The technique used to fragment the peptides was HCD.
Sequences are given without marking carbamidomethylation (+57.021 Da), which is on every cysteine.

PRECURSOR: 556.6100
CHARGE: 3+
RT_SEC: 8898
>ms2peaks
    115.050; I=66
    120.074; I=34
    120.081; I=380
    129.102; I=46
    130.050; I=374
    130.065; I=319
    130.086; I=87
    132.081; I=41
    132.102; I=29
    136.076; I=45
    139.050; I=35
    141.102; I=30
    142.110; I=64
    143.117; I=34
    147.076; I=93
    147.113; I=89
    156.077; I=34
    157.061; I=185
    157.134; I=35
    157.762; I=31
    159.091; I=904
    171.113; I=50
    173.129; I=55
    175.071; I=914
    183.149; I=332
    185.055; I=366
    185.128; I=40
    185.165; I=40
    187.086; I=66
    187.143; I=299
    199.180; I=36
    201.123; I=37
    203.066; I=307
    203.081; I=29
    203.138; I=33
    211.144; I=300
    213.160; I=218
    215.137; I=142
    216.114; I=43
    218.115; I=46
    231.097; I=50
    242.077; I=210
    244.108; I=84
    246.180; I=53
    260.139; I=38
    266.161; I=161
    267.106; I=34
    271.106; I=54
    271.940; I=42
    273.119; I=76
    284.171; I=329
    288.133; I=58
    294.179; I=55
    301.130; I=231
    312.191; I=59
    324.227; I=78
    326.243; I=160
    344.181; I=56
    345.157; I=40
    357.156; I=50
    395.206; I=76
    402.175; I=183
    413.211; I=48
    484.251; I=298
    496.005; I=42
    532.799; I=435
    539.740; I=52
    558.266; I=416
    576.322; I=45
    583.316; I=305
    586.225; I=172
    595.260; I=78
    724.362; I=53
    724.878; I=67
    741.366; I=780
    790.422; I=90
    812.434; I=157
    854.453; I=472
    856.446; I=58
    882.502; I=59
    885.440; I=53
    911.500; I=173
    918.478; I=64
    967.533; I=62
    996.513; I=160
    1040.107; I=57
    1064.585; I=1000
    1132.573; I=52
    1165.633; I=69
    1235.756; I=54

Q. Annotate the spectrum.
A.
  147.11 y1
  284.17 y2
  413.21 y3
  484.25 y4
  741.37 y6
  854.45 y7
  967.53 y8
  1064.59 y9
  532.80 y9++
  1165.63 y10
  583.32 y10++
  203.07 b2
  129.10 y1-H2O
  130.09 y1-NH3
  266.16 y2-H2O
  395.21 y3-H2O
  185.06 b2-H2O
  242.08 b3-H2O
  586.23 b6-H2O
  175.07 a2
  115.05 internal GG
  183.15 internal PI-CO
  211.14 internal PI
  216.11 internal GW-CO
  244.11 internal GW
  260.14 internal WT-CO
  267.11 internal EH
  288.13 internal WT
  294.18 internal TPI-H2O
  301.13 internal GGW
  312.19 internal TPI
  324.23 internal PII
  345.16 internal GWT
  402.18 internal GGWT
  159.09 Imm-W

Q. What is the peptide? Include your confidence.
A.
* DSGGWTPIIWAAEHK	99%

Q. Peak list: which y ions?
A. y1, y2, y3, y4, y6, y7, y8, y9 and y10.

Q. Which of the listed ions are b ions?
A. b2.